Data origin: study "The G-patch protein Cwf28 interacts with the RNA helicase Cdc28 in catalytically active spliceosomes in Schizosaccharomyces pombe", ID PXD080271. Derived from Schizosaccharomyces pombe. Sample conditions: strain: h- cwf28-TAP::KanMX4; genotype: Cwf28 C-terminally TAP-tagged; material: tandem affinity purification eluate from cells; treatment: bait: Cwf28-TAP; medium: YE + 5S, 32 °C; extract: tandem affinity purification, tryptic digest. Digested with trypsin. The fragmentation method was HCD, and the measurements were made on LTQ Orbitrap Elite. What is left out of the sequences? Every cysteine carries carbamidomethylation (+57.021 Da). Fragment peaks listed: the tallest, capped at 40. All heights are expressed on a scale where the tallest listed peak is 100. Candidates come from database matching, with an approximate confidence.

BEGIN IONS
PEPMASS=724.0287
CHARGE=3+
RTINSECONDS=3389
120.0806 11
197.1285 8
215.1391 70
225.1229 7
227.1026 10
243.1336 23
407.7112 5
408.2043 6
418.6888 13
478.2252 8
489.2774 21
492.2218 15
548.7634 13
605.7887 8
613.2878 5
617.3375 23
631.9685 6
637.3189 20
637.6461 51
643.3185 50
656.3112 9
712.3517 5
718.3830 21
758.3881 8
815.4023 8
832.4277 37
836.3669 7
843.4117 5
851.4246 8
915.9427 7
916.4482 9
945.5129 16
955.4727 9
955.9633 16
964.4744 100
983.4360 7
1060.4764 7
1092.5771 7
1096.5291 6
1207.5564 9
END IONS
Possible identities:
#1 ELPEWSHQAFLNTQSLNR | 99%
Monoisotopic mass: 2169.0603 Da
Mass error: +1.8 ppm
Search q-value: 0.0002
Taxon: Schizosaccharomyces pombe
Measured neutral mass: 2169.064 Da
Order taken from the database: E1-L2, S6-A9, S15-R18
Fragment matches: imm. F (120.0806); a(2) (215.1391); b(2)-H2O (225.1229); internal-PE (227.1026); b(2) (243.1336); y(7)-H2O 2+ (407.7112); y(7)-NH3 2+ (408.2043); y(4) (489.2774); b(10) 2+ (613.2878); y(5) (617.3375); y(16) 3+ (643.3185); y(6) (718.3830); y(13) 2+ (758.3881); y(7)-NH3 (815.4023); y(7) (832.4277); y(14) 2+ (851.4246); y(15) 2+ (915.9427); y(15) 2+ isotope (916.4482); y(8) (945.5129); y(16)-H2O 2+ (955.4727); y(16)-NH3 2+ (955.9633); y(16) 2+ (964.4744); b(9)-H2O (1060.4764); y(9) (1092.5771); b(10)-H2O (1207.5564)